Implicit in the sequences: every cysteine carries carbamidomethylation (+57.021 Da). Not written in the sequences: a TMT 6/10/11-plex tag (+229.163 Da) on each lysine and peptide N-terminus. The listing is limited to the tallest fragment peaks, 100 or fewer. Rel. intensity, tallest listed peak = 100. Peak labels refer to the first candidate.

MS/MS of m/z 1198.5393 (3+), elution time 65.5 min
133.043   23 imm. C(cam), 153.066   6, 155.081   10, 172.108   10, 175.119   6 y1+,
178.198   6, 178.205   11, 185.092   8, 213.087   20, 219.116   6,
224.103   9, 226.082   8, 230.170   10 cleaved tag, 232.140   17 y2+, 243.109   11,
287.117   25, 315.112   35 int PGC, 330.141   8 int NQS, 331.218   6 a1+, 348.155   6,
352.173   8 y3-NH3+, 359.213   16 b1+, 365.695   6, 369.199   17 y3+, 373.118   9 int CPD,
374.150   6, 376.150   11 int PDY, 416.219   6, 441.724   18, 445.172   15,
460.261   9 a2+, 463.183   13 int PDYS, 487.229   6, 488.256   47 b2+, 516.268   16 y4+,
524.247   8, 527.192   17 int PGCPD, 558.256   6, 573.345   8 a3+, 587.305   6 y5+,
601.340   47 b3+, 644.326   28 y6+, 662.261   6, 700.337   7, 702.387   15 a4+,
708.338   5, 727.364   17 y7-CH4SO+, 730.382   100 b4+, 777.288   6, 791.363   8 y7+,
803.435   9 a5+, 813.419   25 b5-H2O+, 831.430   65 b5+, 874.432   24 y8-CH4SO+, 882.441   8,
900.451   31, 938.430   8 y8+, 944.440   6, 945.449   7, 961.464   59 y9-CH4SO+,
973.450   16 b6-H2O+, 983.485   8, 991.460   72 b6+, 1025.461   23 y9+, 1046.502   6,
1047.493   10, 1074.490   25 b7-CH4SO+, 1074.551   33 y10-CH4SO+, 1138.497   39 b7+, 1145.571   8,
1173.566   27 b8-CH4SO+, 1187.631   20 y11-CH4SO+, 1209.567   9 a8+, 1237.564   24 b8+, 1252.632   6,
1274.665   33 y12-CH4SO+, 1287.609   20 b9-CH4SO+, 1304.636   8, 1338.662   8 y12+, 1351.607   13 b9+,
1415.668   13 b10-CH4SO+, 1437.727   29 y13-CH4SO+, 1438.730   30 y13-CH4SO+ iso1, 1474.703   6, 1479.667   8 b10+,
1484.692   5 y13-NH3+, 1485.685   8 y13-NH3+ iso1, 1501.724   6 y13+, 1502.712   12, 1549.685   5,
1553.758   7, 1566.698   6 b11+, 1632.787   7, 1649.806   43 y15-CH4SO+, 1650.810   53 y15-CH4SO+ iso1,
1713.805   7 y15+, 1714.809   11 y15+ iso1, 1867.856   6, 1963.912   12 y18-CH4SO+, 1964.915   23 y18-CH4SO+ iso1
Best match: EELETCM[Oxidation]VNQSPGCPDYSILSFM[Oxidation]GAFHGR 0.99
PTMs: oxidation on M7 and oxidation on M23
Precursor error: +0.7 ppm
Matched intensity: 78%
Bonds covered: 23 of 28
From protein: 4-aminobutyrate aminotransferase, mitochondrial (Abat, P61922)
Location: 192-220
Protein's organism: Mus musculus
Observed mass: 3592.596 Da
Order not shown by the fragments: P12-C14, P15-D16, S18-L20

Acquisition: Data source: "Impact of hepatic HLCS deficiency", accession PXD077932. The biological source of the sample is Mus musculus. Conditions of this sample: run type: fraction series; material: liver; genotype: Hlcs floxed; time: 24 h fasted; tmt mix: eGFP-injected control and iCre-injected Hlcs liver knockout; fraction: 14. Proteins were subjected to digestion with trypsin. Spectra were acquired by HCD fragmentation; the instrument was Orbitrap Fusion Lumos.